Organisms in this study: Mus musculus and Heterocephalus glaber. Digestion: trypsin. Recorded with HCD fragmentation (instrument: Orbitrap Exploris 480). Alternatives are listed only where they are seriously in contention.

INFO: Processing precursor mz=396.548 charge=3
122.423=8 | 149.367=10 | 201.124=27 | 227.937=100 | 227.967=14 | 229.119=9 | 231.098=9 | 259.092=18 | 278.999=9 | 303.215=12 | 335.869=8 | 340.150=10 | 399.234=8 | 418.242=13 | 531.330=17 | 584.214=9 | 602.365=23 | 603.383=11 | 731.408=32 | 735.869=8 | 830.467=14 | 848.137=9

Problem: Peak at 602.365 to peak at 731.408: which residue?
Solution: Observed 129.043, residue mass 129.043, matched to glutamate (E).

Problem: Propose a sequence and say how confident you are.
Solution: VEEVEALDRK
Assignment confidence: confident

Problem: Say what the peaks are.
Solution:
303.215 → y2
418.242 → y3
531.330 → y4
602.365 → y5
731.408 → y6
229.119 → b2
340.150 → b3-H2O
201.124 → a2
231.098 → int EE-CO
259.092 → int EE

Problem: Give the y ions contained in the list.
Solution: y2, y3, y4, y5 and y6.

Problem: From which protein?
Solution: Alpha-1,4 glucan phosphorylase (Pygb, A0AAX6QJ63, Heterocephalus glaber), residues 716 to 725 (not unique: other genes encoding it, 1).

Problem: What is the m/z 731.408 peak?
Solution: m/z 731.408 is identified as y6, representing the last 6 residues (EALDRK), charge 1+.